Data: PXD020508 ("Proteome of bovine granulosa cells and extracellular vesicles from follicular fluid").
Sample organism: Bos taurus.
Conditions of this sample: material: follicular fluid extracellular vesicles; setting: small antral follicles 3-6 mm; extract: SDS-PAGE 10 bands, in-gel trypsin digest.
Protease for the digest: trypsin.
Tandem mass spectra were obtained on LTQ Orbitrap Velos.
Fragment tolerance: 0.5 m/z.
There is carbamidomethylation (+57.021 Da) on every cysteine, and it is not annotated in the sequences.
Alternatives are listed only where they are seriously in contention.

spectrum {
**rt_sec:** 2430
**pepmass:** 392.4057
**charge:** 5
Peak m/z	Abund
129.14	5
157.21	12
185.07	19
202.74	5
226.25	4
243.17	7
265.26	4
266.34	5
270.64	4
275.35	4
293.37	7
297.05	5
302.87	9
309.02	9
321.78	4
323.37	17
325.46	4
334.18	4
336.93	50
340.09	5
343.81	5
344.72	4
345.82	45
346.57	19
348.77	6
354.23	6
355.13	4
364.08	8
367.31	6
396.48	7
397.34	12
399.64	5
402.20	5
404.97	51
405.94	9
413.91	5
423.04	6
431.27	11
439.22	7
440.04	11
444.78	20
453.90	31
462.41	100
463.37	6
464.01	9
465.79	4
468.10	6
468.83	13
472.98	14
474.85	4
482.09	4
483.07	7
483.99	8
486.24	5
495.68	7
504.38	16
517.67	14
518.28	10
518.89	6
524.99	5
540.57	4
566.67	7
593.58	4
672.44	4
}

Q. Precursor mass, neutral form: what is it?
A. Subtract 1.00728 from the m/z and multiply the result by 5: 1956.992 Da.

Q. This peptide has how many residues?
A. 16 amino acid residues.

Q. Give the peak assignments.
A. 323.37 is y5++ | 404.97 is y6++ | 462.41 is y7++ | 185.07 is b2+ | 397.34 is b7++ | 453.90 is b8++ | 444.78 is b8-H2O++ | 157.21 is a2+ | 345.82 is b9+++ or y8-H2O+++

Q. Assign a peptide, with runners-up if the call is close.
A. ALEHKVDLEDYKNQQK (99%)

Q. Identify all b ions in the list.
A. b2, b7 and b8.

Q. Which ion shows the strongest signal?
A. You are looking at y7++ at m/z 462.41, which corresponds to the last 7 residues (DYKNQQK), charge 2+.